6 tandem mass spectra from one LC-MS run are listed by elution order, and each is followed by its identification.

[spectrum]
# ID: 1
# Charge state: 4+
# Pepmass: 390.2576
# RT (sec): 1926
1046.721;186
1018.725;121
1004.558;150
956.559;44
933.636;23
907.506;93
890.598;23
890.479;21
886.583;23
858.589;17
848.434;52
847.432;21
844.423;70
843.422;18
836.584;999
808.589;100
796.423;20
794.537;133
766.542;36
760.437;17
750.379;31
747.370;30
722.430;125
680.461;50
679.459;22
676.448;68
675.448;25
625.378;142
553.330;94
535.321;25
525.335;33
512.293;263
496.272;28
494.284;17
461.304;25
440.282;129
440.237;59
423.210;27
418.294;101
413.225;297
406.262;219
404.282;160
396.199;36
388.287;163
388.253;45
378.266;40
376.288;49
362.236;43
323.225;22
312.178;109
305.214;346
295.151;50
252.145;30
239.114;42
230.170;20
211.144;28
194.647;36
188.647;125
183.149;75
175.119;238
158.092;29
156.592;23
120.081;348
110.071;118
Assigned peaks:
ion	m/z
y1 +R	175.119
y2 +H	312.178
y2 2+	156.592
y4 +SI	512.293
y5 +L	625.378
y6 +P	722.430
b1 +[TMTpro]-V	404.282
b2 +K[TMTpro]	836.584
b3 +P	933.636
b4 +L	1046.721
y1-NH3	158.092
y2-NH3	295.151
y4-H2O	494.284
a1	376.288
a2	808.589
a4	1018.725
int PL-CO	183.149
int PL	211.144
immonium H	110.071
whole tag	305.214
Proposed sequence: [TMTpro]-VK[TMTpro]PLSIHR
Reliability: 0.99

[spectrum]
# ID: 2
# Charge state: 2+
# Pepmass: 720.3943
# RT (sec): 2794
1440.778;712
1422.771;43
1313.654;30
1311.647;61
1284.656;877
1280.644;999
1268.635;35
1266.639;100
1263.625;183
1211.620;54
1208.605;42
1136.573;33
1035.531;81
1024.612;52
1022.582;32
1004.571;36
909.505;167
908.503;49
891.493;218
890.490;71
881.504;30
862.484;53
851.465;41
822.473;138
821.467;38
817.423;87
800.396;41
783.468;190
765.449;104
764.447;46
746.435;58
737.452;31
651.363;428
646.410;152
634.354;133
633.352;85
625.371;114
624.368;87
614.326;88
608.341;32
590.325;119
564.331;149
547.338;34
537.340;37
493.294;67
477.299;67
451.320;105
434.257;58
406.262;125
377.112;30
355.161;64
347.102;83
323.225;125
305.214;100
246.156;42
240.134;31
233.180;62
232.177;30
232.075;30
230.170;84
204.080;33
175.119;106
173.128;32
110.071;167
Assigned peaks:
ion	m/z
y1 +R	175.119
y5	590.325
b1 +[TMTpro]-T	406.262
b2 +A	477.299
b3 +F	624.368
whole tag	305.214
Proposed sequence: [TMTpro]-TAFPEQSLSR
Reliability: 0.90

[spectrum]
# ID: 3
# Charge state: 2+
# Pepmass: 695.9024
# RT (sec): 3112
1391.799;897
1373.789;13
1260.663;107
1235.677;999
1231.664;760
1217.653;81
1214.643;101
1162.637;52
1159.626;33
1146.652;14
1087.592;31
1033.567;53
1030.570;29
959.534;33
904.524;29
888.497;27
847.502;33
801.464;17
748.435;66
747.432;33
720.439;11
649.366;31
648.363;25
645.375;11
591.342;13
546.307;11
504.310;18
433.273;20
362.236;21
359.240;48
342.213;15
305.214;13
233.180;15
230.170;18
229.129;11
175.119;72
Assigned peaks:
ion	m/z
y1 +R	175.119
y3 +LA	359.240
b1 +[TMTpro]-G	362.236
b2 +A	433.273
b3 +A	504.310
b4 +S	591.342
b5 +G	648.363
b6 +V	747.432
y2-NH3	229.129
y3-NH3	342.213
whole tag	305.214
Proposed sequence: [TMTpro]-GAASGVVGELAR
Reliability: 0.90

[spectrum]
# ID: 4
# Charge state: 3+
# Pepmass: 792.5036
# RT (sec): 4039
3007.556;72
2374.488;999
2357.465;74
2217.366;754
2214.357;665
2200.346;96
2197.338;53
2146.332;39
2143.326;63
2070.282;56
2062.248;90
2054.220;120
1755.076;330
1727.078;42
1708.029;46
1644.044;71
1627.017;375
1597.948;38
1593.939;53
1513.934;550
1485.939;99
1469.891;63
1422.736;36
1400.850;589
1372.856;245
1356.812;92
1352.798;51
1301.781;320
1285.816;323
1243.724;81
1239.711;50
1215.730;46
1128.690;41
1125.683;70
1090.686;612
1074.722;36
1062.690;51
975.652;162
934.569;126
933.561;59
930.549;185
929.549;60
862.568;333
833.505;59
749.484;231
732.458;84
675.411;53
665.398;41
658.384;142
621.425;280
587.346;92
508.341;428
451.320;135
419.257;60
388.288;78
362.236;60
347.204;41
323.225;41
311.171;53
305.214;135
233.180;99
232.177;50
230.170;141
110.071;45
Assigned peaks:
ion	m/z
y1 +K[TMTpro]	451.320
y2 +G	508.341
y3 +I	621.425
y4 +Q	749.484
y5 +L	862.568
y6 +I	975.652
y7 +V	1074.722
y9 +PN	1285.816
b1 +[TMTpro]-G	362.236
b2 +G	419.257
b4 +PA	587.346
b5 +A	658.384
b6 +K[TMTpro]	1090.686
b8 +PN	1301.781
b9 +V	1400.850
b10 +I	1513.934
b11 +L	1627.017
b12 +Q	1755.076
y4-NH3	732.458
a6	1062.690
a9	1372.856
a10	1485.939
a12	1727.078
int PNV	311.171
int PNVILQ	665.398
whole tag	305.214
Proposed sequence: [TMTpro]-GGPAAK[TMTpro]PNVILQIGK[TMTpro]
Reliability: 0.99

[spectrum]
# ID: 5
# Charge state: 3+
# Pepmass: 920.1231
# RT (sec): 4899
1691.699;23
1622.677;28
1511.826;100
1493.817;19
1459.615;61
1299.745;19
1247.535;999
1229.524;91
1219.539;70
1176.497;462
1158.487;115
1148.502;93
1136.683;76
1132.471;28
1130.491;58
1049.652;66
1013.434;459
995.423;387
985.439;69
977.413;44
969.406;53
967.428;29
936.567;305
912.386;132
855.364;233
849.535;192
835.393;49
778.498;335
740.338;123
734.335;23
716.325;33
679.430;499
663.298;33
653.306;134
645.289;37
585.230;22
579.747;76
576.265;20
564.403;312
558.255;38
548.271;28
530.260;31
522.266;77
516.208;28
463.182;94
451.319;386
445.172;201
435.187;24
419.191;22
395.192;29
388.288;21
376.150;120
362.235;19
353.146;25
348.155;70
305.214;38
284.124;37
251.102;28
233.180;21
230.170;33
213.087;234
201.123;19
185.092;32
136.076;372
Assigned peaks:
ion	m/z
y1 +K[TMTpro]	451.319
y2 +L	564.403
y3 +D	679.430
y4 +V	778.498
y5 +A	849.535
y6 +S	936.567
y7 +L	1049.652
y8 +S	1136.683
y9 +Y	1299.745
y11 +PD	1511.826
b1 +[TMTpro]-G	362.235
b2 +C[Carbamidomethyl]	522.266
b3 +M	653.306
b4 +S	740.338
b5 +D	855.364
b6 +G	912.386
b7 +T	1013.434
b8 +Y	1176.497
b9 +A	1247.535
b11 +PD	1459.615
b12 +Y	1622.677
y11-H2O	1493.817
b7-H2O	995.423
b8-H2O	1158.487
b9-H2O	1229.524
b13-H2O	1691.699
a7	985.439
a8	1148.502
a9	1219.539
int PD-CO	185.092
int SL	201.123
int PD	213.087
int YS	251.102
int APD	284.124
int PDY	376.150
int PDYS	463.182
int PDYSL	576.265
int PDYSLS	663.298
immonium Y	136.076
whole tag	305.214
Proposed sequence: [TMTpro]-GC[Carbamidomethyl]MSDGTYAPDYSLSAVDLK[TMTpro]
Reliability: 0.99

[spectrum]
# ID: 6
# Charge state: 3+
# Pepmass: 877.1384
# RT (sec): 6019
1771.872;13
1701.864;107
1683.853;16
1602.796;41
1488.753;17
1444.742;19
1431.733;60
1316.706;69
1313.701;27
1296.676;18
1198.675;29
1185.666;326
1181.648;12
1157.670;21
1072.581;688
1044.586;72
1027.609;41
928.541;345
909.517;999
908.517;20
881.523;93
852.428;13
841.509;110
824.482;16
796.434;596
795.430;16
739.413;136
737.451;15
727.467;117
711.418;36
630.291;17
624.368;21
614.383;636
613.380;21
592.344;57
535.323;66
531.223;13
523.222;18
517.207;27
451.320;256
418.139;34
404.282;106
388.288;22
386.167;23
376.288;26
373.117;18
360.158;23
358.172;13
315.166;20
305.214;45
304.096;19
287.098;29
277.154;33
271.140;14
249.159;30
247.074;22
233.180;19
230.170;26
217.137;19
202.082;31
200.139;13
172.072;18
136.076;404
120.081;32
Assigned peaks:
ion	m/z
y1 +K[TMTpro]	451.320
y2 +Y	614.383
y3 +I	727.467
y4 +N	841.509
y5 +S	928.541
y6 +V	1027.609
y8 +GN	1198.675
y9 +D	1313.701
y10 +M	1444.742
b1 +[TMTpro]-V	404.282
b2 +M	535.323
b3 +G	592.344
b4 +F	739.413
b5 +G	796.434
b6 +L	909.517
b7 +Y	1072.581
b8 +L	1185.666
b9 +M	1316.706
b10 +D	1431.733
b11 +G	1488.753
b12 +N	1602.796
b13 +V	1701.864
y4-NH3	824.482
y8-NH3	1181.648
y9-NH3	1296.676
y12-NH3 2+	852.428
b13-H2O	1683.853
b14-NH3	1771.872
a1	376.288
a4	711.418
a6	881.523
a7	1044.586
a8	1157.670
int GN	172.072
int SN	202.082
int MD	247.074
int LY-CO	249.159
int GNV	271.140
int LY	277.154
int DGN	287.098
int MDG	304.096
int SNI	315.166
int GNVS	358.172
int LMD	360.158
int DGNV	386.167
int MDGN	418.139
int YLMD	523.222
immonium F	120.081
immonium Y	136.076
whole tag	305.214
Proposed sequence: [TMTpro]-VMGFGLYLMDGNVSNIYK[TMTpro]
Reliability: 0.99

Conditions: Organism of origin: Rattus norvegicus. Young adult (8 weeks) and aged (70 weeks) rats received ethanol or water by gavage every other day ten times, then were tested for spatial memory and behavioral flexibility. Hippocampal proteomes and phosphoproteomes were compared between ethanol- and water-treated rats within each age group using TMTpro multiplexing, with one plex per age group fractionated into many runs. The sample: material: hippocampus; time: aged (70 weeks old at start); tmt mix: ethanol gavage and water gavage rats; fraction: 22. Protease: trypsin. Instrument | Q Exactive HF.